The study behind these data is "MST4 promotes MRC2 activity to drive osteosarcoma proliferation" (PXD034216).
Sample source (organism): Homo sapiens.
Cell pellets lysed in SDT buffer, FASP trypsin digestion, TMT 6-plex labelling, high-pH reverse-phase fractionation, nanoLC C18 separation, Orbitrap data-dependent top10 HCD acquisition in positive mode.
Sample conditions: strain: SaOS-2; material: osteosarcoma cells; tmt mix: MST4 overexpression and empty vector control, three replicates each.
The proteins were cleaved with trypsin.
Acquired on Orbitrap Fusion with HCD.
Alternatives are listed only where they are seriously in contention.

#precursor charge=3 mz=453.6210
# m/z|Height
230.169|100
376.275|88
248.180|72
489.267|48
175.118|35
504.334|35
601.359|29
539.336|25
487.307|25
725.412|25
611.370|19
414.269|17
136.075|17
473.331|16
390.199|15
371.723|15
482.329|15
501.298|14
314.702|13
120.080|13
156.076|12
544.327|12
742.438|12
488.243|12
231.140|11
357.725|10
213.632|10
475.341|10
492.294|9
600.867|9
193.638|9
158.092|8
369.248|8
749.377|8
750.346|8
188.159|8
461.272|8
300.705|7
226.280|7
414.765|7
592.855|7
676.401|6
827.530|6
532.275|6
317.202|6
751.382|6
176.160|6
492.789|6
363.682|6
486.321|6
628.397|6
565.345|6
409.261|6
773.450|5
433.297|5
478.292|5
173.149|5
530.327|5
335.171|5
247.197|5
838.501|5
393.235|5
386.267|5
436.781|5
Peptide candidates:
  [+229.1629]-RLENIQK[+229.1629] (fair, 65%)
  [+229.1629]-RLENLQK[+229.1629] (speculative, 35%)
Observed mass: 1357.841 Da
Peaks accounted for (best match): b1²⁺ = 193.64; tag ion = 230.17; b3²⁺ = 314.70; y4-NH3²⁺ = 357.73; b4²⁺ = 371.72; y1 = 376.28; b1 = 386.27; y6-H2O²⁺ = 478.29; b2-NH3 = 482.33; y2-H2O = 486.32; b6²⁺ = 492.29; y2 = 504.33; b3-NH3 = 611.37; b3 = 628.40; b4-NH3 = 725.41; b4 = 742.44; b5-NH3 = 838.50